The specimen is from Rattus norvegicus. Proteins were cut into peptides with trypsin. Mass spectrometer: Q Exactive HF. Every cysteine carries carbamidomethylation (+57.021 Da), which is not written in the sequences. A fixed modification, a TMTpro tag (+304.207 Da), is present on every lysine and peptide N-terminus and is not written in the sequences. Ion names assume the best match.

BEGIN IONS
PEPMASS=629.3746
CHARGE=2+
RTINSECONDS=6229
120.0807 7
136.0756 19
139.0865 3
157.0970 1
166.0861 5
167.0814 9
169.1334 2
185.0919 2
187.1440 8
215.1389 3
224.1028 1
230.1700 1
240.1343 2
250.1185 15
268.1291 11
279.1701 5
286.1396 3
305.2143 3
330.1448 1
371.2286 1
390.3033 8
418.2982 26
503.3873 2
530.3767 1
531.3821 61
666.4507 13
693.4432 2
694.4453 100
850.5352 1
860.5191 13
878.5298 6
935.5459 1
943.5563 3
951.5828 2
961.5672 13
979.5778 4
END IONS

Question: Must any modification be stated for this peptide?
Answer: No, none to report.

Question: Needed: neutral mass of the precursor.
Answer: 1256.735 Da; that is (m/z − 1.00728) times 2.

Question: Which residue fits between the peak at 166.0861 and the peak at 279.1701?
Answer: Spacing 113.0840 -> leucine or isoleucine (L/I), residue mass 113.0841.

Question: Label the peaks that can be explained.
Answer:
y_1 +F	166.0861
y_2 +L	279.1701
b_1 +I	418.2982
b_2 +L	531.3821
b_3 +Y	694.4453
b_5 +PS	878.5298
b_6 +T	979.5778
b_5-H2O	860.5191
b_6-H2O	961.5672
a_1	390.3033
a_2	503.3873
a_3	666.4507
a_5	850.5352
a_6	951.5828
int. PS-CO	157.0970
int. PS-H2O	167.0814
int. PS	185.0919
int. TL-CO	187.1440
int. TL	215.1389
int. PST-H2O	268.1291
int. PST	286.1396
imm F	120.0807
imm Y	136.0756
tag ion	305.2143

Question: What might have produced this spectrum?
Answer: ILYPSTLF
Reliability: 99%
Other contenders: none close

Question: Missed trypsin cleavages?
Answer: No.

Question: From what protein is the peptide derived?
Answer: Serine/threonine-protein phosphatase 2B catalytic subunit beta isoform (Ppp3cb, P20651), residues 147 to 154.